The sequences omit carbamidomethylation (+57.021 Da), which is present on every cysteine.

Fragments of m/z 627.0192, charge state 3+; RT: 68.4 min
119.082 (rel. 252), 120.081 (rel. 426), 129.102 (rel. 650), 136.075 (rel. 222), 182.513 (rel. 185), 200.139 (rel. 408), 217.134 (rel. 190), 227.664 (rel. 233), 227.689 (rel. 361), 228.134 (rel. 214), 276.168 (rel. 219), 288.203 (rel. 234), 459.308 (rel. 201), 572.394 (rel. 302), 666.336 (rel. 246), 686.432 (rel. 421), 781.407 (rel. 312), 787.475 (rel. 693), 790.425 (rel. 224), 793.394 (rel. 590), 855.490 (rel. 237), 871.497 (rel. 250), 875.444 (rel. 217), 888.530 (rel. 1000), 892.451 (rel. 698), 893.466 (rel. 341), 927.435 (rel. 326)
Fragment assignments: imm(F) 120.081; NL-28 internal 200.139; NL internal 228.134; b2 276.168; y2 288.203; y3 459.308; y4 572.394; y5 686.432; y6 787.475; b7 793.394; y7-17 871.497; b8-17 875.444; y7 888.530; b8 892.451
Proposed peptide: FKGPFTDVVTTNLK[Carbamyl]LR
Certainty: fairly confident
Chemical formula: C86H139N23O24 | Calculated mass: 1878.0363 Da | Mass error: -0.3 ppm | Intensity explained: 61% | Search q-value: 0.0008 | Protein: Vesicle-associated membrane protein-associated protein A (VAPA, Q9P0L0) | Species: Homo sapiens | Precursor neutral mass: 1878.036 Da | Order taken from the database: F1-K2, G3-D7, L15-R16

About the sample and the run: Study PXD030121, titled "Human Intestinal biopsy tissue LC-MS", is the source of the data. Sample from Homo sapiens. The sample: material: colon biopsy tissue; clinical group: severe ulcerative colitis; treatment: none (no infliximab history). enzyme=trypsin. Setup: Orbitrap Exploris 480, HCD.